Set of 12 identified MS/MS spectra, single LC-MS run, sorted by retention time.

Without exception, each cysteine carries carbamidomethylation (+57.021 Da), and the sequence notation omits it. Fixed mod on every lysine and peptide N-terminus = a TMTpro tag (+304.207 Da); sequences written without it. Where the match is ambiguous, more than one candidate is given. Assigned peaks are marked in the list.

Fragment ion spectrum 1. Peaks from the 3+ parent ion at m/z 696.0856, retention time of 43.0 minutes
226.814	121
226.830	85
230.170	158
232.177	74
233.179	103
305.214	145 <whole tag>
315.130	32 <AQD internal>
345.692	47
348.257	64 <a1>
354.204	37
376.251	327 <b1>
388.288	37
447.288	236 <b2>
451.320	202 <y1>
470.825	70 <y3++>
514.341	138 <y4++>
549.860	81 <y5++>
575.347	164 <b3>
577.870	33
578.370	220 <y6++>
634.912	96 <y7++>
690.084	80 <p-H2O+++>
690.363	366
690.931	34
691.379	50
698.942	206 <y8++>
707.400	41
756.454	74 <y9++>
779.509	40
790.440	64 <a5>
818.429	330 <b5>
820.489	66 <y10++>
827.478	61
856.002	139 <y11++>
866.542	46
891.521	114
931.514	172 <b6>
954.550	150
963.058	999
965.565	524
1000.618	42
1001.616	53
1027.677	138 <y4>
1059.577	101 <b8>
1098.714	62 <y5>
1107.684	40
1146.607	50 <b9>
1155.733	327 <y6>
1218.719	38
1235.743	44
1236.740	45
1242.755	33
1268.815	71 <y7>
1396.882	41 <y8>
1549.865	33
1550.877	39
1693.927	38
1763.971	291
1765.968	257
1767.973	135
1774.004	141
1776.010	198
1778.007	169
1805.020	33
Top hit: AAQDQIGASGKK
Assignment confidence: firm
Explained intensity: 44% | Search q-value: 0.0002 | Order taken from the database: G10-K11

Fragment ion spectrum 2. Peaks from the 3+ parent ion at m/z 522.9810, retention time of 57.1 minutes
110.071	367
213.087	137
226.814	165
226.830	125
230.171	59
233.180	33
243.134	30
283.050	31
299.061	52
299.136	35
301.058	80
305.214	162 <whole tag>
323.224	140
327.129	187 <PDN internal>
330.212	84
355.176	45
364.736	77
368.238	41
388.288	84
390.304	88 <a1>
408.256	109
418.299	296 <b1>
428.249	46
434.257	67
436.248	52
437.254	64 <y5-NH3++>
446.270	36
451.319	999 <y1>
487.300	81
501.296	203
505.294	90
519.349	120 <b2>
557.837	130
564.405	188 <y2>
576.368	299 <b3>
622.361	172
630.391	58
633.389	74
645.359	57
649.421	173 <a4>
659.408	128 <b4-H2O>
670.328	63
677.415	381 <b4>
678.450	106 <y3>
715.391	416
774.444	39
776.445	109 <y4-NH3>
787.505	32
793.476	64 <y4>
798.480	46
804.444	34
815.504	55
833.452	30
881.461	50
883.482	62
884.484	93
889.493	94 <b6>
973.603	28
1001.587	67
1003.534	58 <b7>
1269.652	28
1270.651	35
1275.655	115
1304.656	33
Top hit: ITGTPDNLK
Assignment confidence: firm
Explained intensity: 47% | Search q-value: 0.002 | Order taken from the database: none

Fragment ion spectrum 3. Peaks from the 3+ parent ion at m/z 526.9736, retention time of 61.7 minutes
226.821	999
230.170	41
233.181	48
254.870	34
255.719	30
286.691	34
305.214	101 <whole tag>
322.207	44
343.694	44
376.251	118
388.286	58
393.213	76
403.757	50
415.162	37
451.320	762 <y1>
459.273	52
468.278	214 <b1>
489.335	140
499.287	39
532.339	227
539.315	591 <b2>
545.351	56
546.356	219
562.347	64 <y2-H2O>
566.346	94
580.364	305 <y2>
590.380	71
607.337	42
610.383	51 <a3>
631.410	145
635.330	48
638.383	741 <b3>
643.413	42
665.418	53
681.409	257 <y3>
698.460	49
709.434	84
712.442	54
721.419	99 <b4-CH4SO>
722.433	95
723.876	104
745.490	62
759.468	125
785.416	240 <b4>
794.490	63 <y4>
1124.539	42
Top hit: YAVM[+15.9949]LTEK
Assignment confidence: firm
Explained intensity: 50% | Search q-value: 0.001 | Order taken from the database: none
Further peaks fit a co-eluting peptide: GIGVQVGVDK, charge 3, m/z 527.33; its peaks: b3 = 532.34, y2 = 566.35, b4 = 631.41, y3 = 665.42, y4 = 722.43, b5 = 759.47

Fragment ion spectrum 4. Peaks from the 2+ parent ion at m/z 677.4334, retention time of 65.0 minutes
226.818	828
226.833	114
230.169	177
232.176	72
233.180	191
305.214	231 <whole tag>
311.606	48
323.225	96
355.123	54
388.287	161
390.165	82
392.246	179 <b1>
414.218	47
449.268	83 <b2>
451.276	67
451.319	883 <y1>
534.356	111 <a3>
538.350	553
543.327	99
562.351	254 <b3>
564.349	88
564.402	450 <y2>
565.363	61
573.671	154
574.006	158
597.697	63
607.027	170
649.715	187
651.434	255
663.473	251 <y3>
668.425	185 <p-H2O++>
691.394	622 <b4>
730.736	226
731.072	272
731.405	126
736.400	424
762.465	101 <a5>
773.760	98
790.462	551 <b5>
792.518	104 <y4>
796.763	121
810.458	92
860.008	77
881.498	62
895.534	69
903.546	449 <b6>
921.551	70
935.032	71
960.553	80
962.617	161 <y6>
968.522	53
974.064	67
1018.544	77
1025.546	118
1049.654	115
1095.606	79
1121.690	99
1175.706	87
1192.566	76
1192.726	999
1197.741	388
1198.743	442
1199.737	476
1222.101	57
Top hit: SGLEVLK
Assignment confidence: firm
Explained intensity: 35% | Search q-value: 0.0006 | Order taken from the database: none

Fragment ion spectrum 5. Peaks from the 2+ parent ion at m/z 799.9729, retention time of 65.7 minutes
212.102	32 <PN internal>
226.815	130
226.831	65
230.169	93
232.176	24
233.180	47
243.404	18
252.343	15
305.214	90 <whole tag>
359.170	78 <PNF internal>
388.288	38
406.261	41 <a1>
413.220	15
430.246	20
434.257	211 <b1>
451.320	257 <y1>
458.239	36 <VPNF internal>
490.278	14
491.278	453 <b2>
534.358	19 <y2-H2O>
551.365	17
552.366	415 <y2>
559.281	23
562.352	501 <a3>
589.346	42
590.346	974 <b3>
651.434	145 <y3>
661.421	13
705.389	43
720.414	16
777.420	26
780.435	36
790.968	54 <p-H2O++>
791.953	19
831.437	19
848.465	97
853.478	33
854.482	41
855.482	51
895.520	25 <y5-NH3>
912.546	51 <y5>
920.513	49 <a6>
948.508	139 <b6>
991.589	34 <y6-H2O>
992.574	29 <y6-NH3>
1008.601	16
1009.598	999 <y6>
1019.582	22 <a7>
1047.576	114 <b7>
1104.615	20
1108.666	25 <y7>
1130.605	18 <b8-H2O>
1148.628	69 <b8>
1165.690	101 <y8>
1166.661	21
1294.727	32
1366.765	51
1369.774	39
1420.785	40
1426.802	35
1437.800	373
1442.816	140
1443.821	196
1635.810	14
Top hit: EGVPNFVTK
Assignment confidence: firm
Explained intensity: 72% | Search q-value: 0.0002 | Order taken from the database: N5-F6

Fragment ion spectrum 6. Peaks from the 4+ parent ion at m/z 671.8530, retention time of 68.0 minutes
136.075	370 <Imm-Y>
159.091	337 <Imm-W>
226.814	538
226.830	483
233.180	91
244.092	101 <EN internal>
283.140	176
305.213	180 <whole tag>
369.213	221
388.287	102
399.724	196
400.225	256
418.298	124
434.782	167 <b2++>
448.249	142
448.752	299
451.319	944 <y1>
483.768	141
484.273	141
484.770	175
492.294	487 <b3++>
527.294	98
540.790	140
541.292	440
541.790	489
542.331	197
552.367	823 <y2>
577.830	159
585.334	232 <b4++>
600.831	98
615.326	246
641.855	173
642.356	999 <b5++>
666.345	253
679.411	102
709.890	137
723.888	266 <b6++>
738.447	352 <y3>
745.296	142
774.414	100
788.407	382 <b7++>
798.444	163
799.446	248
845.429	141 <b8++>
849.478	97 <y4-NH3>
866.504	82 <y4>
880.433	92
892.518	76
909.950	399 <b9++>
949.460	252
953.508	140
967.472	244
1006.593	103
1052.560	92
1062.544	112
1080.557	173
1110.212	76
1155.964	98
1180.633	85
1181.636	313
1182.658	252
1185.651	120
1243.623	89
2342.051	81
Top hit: MKDWNYENEQWTK
Assignment confidence: firm
Explained intensity: 42% | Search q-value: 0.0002 | Order taken from the database: M1-K2

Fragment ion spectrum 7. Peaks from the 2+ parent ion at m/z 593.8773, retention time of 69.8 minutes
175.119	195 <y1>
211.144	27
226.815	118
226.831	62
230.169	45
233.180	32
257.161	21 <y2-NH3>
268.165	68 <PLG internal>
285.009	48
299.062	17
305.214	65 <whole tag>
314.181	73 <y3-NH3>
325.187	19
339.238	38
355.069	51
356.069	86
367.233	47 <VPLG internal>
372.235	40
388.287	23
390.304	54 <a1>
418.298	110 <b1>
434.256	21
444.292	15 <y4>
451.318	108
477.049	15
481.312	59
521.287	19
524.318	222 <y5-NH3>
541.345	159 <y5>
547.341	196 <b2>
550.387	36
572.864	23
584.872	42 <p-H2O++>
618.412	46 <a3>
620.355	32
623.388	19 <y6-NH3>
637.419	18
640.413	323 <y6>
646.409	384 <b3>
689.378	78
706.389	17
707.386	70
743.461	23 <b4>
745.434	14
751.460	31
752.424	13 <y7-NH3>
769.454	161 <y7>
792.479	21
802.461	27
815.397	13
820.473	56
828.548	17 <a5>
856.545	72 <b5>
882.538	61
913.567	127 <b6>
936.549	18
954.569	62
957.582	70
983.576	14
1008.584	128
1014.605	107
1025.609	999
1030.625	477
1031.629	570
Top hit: IEVPLGVR
Assignment confidence: firm
Explained intensity: 39% | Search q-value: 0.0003 | Order taken from the database: none

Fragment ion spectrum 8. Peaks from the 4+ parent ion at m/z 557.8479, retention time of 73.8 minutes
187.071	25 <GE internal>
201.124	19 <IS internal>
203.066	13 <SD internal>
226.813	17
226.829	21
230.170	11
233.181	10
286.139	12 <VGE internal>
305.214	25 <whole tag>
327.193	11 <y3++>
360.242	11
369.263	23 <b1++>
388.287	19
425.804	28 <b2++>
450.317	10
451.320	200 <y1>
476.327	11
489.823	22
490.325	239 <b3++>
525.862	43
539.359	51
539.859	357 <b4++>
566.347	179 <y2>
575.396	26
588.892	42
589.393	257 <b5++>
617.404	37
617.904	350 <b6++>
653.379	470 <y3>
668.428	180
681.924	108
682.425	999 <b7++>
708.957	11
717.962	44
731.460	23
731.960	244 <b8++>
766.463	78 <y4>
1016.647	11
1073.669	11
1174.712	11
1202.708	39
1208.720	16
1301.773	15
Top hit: KIEVVGEVISDK
Assignment confidence: firm
Explained intensity: 82% | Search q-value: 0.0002 | Order taken from the database: none

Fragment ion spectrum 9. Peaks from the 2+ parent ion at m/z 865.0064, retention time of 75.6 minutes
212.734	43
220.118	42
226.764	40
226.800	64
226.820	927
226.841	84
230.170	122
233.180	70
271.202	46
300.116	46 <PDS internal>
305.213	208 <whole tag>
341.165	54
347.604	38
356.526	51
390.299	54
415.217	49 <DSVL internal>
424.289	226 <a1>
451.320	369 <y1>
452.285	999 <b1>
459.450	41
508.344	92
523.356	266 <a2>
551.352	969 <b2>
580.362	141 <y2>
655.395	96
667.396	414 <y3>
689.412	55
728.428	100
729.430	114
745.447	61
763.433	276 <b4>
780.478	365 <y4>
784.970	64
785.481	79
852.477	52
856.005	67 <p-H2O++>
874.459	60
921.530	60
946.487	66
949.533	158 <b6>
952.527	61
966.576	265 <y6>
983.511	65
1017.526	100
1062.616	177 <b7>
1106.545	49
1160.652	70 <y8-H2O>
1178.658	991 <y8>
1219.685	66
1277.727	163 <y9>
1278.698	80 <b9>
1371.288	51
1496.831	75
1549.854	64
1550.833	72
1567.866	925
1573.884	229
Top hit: FVPDSVLSEK
Assignment confidence: firm
Explained intensity: 59% | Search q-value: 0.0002 | Order taken from the database: P3-D4, S5-V6

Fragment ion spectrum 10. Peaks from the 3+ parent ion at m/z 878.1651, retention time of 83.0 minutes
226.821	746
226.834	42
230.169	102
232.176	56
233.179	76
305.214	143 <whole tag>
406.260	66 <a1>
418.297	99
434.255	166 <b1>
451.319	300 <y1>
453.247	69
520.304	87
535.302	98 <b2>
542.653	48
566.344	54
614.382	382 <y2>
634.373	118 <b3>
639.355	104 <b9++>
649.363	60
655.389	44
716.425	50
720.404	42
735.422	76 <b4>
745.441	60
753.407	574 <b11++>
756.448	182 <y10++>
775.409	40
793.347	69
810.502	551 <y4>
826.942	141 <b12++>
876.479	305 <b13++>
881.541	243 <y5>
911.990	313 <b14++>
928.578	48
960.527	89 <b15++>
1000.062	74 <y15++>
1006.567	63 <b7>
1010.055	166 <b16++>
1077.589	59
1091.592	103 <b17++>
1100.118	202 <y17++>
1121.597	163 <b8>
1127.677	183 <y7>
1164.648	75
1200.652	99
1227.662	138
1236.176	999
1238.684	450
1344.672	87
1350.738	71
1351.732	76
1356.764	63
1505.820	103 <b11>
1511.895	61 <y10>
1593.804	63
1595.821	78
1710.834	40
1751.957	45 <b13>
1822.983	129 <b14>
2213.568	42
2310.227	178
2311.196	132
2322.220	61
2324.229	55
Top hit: ETVTASIDRLDFVAPVYK
Assignment confidence: firm
Explained intensity: 53% | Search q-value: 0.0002 | Order taken from the database: A5-I7, L10-D11

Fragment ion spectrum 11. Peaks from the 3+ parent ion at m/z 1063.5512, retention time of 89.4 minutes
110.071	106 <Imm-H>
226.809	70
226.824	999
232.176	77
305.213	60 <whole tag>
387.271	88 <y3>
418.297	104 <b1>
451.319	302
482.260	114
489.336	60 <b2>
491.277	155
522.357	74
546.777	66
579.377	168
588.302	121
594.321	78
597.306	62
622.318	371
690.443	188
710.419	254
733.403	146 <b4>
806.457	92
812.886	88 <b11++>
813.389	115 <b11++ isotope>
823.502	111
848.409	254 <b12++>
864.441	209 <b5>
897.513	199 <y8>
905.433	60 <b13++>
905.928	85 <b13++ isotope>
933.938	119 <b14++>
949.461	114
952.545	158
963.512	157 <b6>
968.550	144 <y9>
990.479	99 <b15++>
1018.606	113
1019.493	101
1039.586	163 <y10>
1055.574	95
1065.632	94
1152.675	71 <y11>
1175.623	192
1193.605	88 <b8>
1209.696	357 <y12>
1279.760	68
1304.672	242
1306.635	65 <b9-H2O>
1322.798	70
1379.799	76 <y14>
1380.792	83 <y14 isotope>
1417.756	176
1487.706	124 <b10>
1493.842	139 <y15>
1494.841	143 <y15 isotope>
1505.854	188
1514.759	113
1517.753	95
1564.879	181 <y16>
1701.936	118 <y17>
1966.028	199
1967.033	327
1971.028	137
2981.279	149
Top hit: LAEDMVETMYHANGIGLAAPQVGELVR
Assignment confidence: firm
Explained intensity: 38% | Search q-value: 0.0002 | Order taken from the database: E3-D4, E7-T8, M9-Y10, P20-E24, L25-R27
Further peaks fit a co-eluting peptide: GEMPETLLEIMQK, charge 2, m/z 1064.09; its peaks: y1 = 451.32, b2 = 491.28, y2 = 579.38, b3 = 622.32, y3 = 710.42, y4 = 823.50, b6 = 949.46, y5 = 952.55, y6 = 1065.63, b8 = 1175.62, y8 = 1279.76, b9 = 1304.67, b10 = 1417.76, y10 = 1505.85

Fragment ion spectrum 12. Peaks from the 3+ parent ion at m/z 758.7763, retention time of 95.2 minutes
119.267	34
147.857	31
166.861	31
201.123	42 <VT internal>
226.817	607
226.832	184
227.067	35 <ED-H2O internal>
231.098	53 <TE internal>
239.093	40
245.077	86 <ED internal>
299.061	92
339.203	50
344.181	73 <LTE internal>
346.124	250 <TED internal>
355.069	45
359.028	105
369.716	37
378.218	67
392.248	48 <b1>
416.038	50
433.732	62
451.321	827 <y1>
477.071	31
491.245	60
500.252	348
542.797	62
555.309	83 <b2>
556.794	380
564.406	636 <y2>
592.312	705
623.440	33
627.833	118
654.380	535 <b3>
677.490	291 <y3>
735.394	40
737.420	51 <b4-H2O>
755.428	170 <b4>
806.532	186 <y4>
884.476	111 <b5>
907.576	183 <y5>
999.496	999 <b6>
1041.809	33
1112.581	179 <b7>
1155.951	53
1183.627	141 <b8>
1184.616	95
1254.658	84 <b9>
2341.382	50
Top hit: SYVTEDIAALTELIK
Assignment confidence: firm
Explained intensity: 60% | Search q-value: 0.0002 | Order taken from the database: none

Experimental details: Origin (species): Bdellovibrio bacteriovorus HD100. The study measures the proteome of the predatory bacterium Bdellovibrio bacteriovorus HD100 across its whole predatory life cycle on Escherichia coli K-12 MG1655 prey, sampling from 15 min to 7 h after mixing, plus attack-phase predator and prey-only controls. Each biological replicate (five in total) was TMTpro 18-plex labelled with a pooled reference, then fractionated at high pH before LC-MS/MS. Sample conditions: strain: HD100 and K-12 MG1655; material: cell pellet; genotype: wild type; medium: Ca/HEPES buffer. Digestion enzyme: trypsin. The instrument was Orbitrap Fusion Lumos.